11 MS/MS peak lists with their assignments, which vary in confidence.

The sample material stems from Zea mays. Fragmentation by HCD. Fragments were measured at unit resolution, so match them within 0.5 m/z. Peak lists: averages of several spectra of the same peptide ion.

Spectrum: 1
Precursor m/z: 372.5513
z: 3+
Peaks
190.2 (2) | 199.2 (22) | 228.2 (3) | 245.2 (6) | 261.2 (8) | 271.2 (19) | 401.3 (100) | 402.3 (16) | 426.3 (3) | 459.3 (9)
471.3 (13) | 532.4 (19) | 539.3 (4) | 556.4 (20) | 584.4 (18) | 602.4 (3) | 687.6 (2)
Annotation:
m/z 271.2: y2-NH3
m/z 401.3: y3
m/z 402.3: y3 isotope
m/z 471.3: b8++
m/z 532.4: y4
m/z 584.4: b5
Likeliest peptide: LHLGYMLIR
Confidence: high
Other possibilities: n/a
Bonds covered: 3 of 8

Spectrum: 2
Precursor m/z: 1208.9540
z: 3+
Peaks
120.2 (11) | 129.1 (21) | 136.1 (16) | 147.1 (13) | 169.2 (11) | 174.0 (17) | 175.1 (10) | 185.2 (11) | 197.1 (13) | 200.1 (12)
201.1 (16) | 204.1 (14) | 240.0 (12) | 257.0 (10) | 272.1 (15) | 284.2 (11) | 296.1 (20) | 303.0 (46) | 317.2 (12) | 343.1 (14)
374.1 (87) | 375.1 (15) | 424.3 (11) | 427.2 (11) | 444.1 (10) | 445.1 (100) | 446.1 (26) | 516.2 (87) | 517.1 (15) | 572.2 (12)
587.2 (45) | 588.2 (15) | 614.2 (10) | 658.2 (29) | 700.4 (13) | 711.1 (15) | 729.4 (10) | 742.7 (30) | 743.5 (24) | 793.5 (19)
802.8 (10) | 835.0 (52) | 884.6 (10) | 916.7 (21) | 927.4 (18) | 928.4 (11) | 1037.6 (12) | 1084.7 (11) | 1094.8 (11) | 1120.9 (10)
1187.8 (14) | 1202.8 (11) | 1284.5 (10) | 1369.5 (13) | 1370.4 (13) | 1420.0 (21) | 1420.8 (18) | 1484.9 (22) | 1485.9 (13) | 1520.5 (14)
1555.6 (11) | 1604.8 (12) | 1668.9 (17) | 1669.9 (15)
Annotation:
m/z 129.1: y1-H2O
m/z 136.1: imm Y
m/z 147.1: y1
m/z 174.0: b1
m/z 204.1: y2
m/z 303.0: b2
m/z 317.2: y3
m/z 374.1: b3
m/z 375.1: b3 isotope
m/z 427.2: b4-H2O
m/z 445.1: b4
m/z 516.2: b5
m/z 517.1: b5 isotope
m/z 587.2: b6
m/z 588.2: b6 isotope
m/z 658.2: b7
m/z 742.7: y14++
m/z 793.5: y7
m/z 835.0: y16++
m/z 916.7: y17++
m/z 927.4: b10-H2O
m/z 928.4: b10-H2O isotope
m/z 1084.7: y32+++
m/z 1120.9: y21++
m/z 1284.5: y24++
m/z 1369.5: y26++
m/z 1420.0: y27++
m/z 1555.6: y30++
m/z 1668.9: y16
m/z 1669.9: y16 isotope
Likeliest peptide: [Acetyl]-MEAAAAAETGLAQKPVVLYPSPGMGHLVSM[Oxidation]IELGK
Confidence: high
Other possibilities: [Acetyl]-MEAAAAAETGLAQKPVVLYPSPGM[Oxidation]GHLVSMIELGK, very low
Positional isomers that this scan does not fully resolve.
Bonds covered: 18 of 34

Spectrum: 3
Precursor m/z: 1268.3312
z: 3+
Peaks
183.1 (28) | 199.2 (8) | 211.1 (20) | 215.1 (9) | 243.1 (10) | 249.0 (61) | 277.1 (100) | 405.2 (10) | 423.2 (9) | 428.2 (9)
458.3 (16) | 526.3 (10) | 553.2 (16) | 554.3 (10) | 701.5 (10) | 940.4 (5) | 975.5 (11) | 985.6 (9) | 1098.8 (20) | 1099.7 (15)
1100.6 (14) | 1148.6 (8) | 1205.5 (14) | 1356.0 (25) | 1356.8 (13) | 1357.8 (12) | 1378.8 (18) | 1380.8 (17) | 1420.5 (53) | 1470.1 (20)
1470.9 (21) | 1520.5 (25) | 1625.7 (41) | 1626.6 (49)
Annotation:
m/z 243.1: y2-NH3
m/z 249.0: a2
m/z 277.1: b2
m/z 458.3: y4
m/z 553.2: b4
m/z 975.5: y9
m/z 1098.8: y20++
m/z 1148.6: y21++
m/z 1205.5: y22++
m/z 1356.0: y25++ or b24-H2O++
m/z 1357.8: y13
m/z 1420.5: y26++
m/z 1625.7: y30++
Likeliest peptide: LYFEPLTVEDVSN[Deamidated]VLDLERPDGIIVQFGGQTPLK
Confidence: moderate
Other possibilities: LYFEPLTVEDVSNVLDLERPDGIIVQFGGQ[Deamidated]TPLK, very low
Positional isomers that this scan does not fully resolve.

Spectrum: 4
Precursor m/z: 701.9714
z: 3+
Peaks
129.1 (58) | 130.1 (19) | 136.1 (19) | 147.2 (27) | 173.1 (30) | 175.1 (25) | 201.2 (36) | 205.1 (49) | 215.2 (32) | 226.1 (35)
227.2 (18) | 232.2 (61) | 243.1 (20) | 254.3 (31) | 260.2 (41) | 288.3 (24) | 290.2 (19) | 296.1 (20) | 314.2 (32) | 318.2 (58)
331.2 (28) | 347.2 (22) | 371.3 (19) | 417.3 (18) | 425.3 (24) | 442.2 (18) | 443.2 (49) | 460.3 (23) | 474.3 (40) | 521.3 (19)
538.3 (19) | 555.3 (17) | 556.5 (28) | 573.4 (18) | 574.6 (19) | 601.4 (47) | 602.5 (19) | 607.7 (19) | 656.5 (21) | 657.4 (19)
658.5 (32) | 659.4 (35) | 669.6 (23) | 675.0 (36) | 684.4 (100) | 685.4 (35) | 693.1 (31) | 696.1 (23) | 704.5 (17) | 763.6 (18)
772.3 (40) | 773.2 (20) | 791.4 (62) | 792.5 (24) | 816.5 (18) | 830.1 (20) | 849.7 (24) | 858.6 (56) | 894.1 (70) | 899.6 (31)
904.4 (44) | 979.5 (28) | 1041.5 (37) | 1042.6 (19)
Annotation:
m/z 175.1: y1
m/z 205.1: b2
m/z 232.2: y2
m/z 290.2: a3
m/z 318.2: b3
m/z 347.2: y3
m/z 521.3: y9++
m/z 607.7: y11++
m/z 696.1: prec-H2O+++
m/z 763.6: y15-H2O++
m/z 772.3: y15++
m/z 791.4: y7
m/z 792.5: y7 isotope
m/z 830.1: y16++
m/z 858.6: y17++
m/z 894.1: y18++
m/z 904.4: y8
m/z 1041.5: y9
m/z 1042.6: y9 isotope
Likeliest peptide: M[Oxidation]GLAGDGSADTAHLSNNEN[Deamidated]GR
Confidence: very high
Other possibilities: n/a
Bonds covered: 12 of 20

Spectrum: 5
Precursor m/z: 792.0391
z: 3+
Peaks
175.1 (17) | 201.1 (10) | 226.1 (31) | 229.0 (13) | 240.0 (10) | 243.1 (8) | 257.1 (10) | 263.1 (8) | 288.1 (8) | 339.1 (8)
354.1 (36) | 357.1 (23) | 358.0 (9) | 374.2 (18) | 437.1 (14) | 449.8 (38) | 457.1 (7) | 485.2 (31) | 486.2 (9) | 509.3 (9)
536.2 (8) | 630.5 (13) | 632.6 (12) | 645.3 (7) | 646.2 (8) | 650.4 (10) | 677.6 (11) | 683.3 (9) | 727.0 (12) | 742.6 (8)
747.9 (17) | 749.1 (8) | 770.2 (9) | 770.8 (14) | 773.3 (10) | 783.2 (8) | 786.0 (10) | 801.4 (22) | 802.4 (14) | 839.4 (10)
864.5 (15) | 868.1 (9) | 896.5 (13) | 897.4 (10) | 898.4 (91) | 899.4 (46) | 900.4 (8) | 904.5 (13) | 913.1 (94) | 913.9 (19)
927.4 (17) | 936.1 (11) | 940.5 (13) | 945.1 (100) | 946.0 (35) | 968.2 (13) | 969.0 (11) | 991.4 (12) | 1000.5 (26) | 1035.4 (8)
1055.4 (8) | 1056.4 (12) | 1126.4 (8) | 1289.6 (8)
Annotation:
m/z 175.1: y1
m/z 201.1: a2
m/z 229.0: b2
m/z 339.1: b3-H2O
m/z 357.1: b3
m/z 449.8: y9++
m/z 485.2: y14+++
m/z 630.5: y19+++
m/z 677.6: y13++
m/z 727.0: y14++
m/z 801.4: y8
m/z 802.4: y8 isotope
m/z 839.4: y16++
m/z 868.1: y17++
m/z 896.5: y18++
m/z 898.4: y9
m/z 899.4: y9 isotope
m/z 945.1: y19++
m/z 1035.4: y10
Likeliest peptide: MPQQ[Deamidated]PGGPQVNGM[Oxidation]HPPSTAGVNR
Confidence: low
Other possibilities: MPQQPGGPQVN[Deamidated]GM[Oxidation]HPPSTAGVNR, very low; MPQQPGGPQ[Deamidated]VNGM[Oxidation]HPPSTAGVNR, very low; MPQ[Deamidated]QPGGPQVNGM[Oxidation]HPPSTAGVNR, very low
Positional isomers that this scan does not fully resolve.

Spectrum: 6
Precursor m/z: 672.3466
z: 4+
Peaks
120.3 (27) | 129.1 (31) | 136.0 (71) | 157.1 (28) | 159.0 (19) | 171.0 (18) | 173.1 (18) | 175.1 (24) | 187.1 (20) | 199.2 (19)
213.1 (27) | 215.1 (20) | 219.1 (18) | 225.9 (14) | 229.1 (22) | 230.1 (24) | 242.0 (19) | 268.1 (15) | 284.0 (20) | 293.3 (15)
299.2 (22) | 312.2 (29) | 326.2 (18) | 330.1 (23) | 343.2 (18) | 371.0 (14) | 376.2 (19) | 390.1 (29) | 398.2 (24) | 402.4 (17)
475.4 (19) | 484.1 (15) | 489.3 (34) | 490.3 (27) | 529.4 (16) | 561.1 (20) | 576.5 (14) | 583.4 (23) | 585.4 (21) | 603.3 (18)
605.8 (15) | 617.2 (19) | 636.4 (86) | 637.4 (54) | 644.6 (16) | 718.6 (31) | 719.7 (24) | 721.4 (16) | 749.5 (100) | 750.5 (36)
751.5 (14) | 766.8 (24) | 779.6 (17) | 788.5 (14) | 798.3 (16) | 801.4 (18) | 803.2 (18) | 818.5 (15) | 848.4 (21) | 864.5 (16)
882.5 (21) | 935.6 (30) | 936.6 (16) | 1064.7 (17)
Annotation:
m/z 136.0: imm Y
m/z 157.1: y1-H2O
m/z 175.1: y1
m/z 229.1: b2
m/z 330.1: b3
m/z 390.1: y3
m/z 489.3: y4
m/z 583.4: y10++
m/z 603.3: b5
m/z 636.4: y5
m/z 749.5: y6
m/z 750.5: y6 isotope
m/z 848.4: y7
m/z 935.6: y8
m/z 936.6: y8 isotope
Likeliest peptide: LDTLC[Carbamidomethyl]DLYETLAITQ[Deamidated]SVIFVNTR
Confidence: very high
Other possibilities: n/a
Bonds covered: 11 of 22
Protein match: Eukaryotic initiation factor 4A (Q41741)

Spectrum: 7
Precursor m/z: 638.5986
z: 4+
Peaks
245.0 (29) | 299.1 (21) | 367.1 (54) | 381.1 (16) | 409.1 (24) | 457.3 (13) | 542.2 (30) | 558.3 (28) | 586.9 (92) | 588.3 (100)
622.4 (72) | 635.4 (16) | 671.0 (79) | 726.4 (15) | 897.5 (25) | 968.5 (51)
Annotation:
m/z 558.3: y11++
m/z 586.9: y12++
m/z 588.3: y6
m/z 622.4: y13++
m/z 635.4: b6-H2O
m/z 897.5: b8
m/z 968.5: b9
Likeliest peptide: LLAELLDEALLNAGNNGNKPSLSGK
Confidence: high
Other possibilities: n/a
Bonds covered: 6 of 24

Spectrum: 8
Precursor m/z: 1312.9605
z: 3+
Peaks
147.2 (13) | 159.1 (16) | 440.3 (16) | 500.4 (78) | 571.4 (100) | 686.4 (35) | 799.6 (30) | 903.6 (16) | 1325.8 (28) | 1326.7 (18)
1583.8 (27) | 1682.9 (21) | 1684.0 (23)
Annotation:
m/z 500.4: y4
m/z 571.4: y5
m/z 686.4: y6
m/z 799.6: y7
m/z 1325.8: y11
m/z 1326.7: y11 isotope
m/z 1583.8: y13
m/z 1682.9: y14
Likeliest peptide: LVTVEEGFPQHGIGAEIC[Carbamidomethyl]MSVVEESFEYLDAPVER
Confidence: low
Other possibilities: n/a

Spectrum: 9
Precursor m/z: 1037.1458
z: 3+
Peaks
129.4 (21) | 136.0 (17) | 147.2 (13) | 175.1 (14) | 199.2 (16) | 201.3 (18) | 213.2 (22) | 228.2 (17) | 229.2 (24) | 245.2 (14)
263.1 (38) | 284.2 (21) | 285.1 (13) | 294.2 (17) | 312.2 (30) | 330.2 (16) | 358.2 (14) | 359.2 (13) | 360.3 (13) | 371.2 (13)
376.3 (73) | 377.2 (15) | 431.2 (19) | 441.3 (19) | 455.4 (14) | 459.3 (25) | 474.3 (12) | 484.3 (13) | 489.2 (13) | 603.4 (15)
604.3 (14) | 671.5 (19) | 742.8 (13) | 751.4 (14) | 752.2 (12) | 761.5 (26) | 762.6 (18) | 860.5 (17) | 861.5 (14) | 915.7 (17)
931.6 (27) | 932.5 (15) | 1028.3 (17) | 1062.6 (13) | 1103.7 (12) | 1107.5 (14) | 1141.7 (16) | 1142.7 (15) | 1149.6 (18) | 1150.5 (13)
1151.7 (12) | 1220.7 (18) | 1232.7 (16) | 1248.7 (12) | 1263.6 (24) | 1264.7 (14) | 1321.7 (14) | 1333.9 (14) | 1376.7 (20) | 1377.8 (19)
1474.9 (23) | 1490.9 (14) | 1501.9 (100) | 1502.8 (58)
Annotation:
m/z 147.2: y1
m/z 245.2: b2-H2O or b4++
m/z 263.1: b2
m/z 294.2: y2
m/z 358.2: b3-H2O
m/z 376.3: b3
m/z 377.2: b3 isotope
m/z 431.2: y3
m/z 489.2: b4
m/z 761.5: y6
m/z 860.5: y7
m/z 931.6: y8
m/z 932.5: y8 isotope
m/z 1062.6: y9
m/z 1149.6: y10
m/z 1150.5: y10 isotope
m/z 1264.7: y11
m/z 1490.9: y13
Likeliest peptide: M[Oxidation]DIIDLEDETIDAEILN[Deamidated]SMAVTNDHFK
Confidence: high
Other possibilities: M[Oxidation]DIIDLEDETIDAEILNSMAVTN[Deamidated]DHFK, very low
Positional isomers that this scan does not fully resolve.
Bonds covered: 13 of 26

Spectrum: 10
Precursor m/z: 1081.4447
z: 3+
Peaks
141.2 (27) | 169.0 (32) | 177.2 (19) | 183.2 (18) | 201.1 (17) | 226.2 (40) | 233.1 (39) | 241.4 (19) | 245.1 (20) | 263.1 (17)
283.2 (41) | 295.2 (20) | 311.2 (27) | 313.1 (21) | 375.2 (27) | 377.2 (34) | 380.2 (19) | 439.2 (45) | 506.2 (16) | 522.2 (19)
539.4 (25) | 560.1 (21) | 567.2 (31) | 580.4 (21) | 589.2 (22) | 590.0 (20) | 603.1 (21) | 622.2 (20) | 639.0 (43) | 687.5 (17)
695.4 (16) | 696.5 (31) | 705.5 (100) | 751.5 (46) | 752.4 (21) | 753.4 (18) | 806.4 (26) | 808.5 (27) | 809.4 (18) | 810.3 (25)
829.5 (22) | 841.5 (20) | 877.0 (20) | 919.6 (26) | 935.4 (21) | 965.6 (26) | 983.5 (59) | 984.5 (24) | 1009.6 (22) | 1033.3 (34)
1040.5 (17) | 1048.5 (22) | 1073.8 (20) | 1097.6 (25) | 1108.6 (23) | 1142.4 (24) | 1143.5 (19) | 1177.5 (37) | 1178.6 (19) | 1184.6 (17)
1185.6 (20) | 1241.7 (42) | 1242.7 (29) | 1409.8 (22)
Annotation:
m/z 233.1: y2
m/z 283.2: a2
m/z 311.2: b2
m/z 439.2: b3
m/z 567.2: b5
m/z 695.4: b7
m/z 705.5: y15++
m/z 810.3: b8
m/z 829.5: y7
m/z 965.6: y9-H2O or b20++
m/z 983.5: y9
m/z 984.5: y9 isotope
m/z 1040.5: y10
m/z 1097.6: y11
m/z 1184.6: y12
m/z 1241.7: y13
m/z 1242.7: y13 isotope
m/z 1409.8: y15
Likeliest peptide: M[Oxidation]YQGAGADM[Oxidation]GGSGGMDEDAPAGSGGPGPKIEEVD
Confidence: low
Other possibilities: M[Oxidation]YQGAGADMGGSGGM[Oxidation]DEDAPAGSGGPGPKIEEVD, low
Positional isomers that this scan does not fully resolve.

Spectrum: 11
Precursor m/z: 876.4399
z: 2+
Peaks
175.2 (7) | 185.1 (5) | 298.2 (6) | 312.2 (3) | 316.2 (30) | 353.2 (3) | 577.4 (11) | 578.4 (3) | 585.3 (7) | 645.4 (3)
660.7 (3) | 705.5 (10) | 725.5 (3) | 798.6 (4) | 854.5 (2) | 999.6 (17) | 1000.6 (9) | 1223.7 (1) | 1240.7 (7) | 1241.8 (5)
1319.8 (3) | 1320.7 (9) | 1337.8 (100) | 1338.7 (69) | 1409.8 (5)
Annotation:
m/z 175.2: y1
m/z 185.1: b2-NH3
m/z 298.2: b3-H2O
m/z 312.2: y2
m/z 316.2: b3
m/z 577.4: y5
m/z 578.4: y5 isotope
m/z 585.3: y10++
m/z 705.5: y6
m/z 725.5: a8
m/z 999.6: y8
m/z 1000.6: y8 isotope
m/z 1223.7: y11-NH3
m/z 1240.7: y11
m/z 1241.8: y11 isotope
m/z 1319.8: y12-H2O
m/z 1320.7: y12-NH3
m/z 1337.8: y12
m/z 1338.7: y12 isotope
Likeliest peptide: NSNVPAGLFFQHAGHR
Confidence: very high
Other possibilities: n/a
Bonds covered: 9 of 15